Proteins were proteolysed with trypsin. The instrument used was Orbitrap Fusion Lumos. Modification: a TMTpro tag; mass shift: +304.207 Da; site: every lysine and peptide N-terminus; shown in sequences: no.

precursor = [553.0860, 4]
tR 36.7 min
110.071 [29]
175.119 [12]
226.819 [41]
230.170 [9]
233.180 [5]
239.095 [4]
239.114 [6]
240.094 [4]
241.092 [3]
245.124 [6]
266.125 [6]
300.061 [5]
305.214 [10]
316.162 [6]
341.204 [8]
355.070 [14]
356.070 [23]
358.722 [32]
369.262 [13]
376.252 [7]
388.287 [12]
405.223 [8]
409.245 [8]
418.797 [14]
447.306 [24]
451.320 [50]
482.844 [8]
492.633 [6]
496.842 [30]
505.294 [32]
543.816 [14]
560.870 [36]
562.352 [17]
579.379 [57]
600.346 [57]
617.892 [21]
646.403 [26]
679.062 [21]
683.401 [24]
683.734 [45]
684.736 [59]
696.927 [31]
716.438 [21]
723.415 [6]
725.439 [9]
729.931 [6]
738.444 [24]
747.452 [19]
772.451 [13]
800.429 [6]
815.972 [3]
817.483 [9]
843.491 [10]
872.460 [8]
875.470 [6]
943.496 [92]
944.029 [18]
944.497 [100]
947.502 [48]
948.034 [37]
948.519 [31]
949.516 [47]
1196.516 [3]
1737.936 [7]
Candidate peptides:
- KVGVQNGTTHQK - 99%
Calculated monoisotopic mass: 2208.3160 Da; Precursor mass error: -0.5 ppm; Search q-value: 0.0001; Precursor neutral mass: 2208.315 Da
Fragment ions:
| m/z | ion |
|---|---|
| 451.32 | y1 |
| 579.38 | y2 |
| 716.44 | y3 |
| 358.72 | y3^2 |
| 817.48 | y4 |
| 409.25 | y4^2 |
| 369.26 | b1^2 |
| 418.80 | b2^2 |
| 447.31 | b3^2 |
| 496.84 | b4^2 |
| 560.87 | b5^2 |
| 617.89 | b6^2 |
| 646.40 | b7^2 |
| 696.93 | b8^2 |
| 747.45 | b9^2 |
| 562.35 | y2-17 |
| 738.44 | b9-18^2 |
| 110.07 | imm H |
| 305.21 | whole tag |